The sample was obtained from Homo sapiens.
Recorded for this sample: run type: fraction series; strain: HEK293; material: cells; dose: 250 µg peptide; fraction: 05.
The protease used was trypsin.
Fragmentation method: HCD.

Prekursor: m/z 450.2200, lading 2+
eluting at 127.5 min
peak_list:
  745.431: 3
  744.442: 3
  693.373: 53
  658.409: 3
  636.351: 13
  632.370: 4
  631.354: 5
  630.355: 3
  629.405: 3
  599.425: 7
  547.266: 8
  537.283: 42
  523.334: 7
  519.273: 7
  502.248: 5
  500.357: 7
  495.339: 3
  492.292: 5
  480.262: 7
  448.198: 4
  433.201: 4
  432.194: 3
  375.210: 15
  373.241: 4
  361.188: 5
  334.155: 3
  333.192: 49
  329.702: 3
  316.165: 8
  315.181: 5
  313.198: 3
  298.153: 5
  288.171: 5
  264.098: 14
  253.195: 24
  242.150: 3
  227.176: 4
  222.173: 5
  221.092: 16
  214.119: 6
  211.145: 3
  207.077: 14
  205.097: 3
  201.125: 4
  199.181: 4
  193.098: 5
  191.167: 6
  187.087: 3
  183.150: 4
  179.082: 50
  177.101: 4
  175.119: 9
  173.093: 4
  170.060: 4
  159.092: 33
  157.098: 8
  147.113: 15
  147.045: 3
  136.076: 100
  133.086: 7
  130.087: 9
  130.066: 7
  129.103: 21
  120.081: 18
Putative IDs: {"[+43.0058]-YGVGFWK": 0.90}
Elemental formula: C45H58N10O10
Calculated mass: 898.4337 Da
Protein: Aconitate hydratase, mitochondrial (ACO2, Q99798)
Residues: 161-167
Precursor neutral mass: 898.425 Da
Stretches of unproven order: none
Assignments:
ion	m/z
Y immonium	136.076
y6	693.373
a1	179.082
y2	333.192
y4	537.283
W immonium	159.092
y1-H2O	129.103
F immonium	120.081
y1	147.113
b1	207.077
b2	264.098
y5	636.351
y1-NH3	130.087
int(GV)	157.098
y2-NH3	316.165
y3	480.262
y4-H2O	519.273
int(GVG)	214.119
int(GVGF)	361.188
y2-H2O	315.181
int(GF-CO)	177.101
int(FW)	334.155
int(GF)	205.097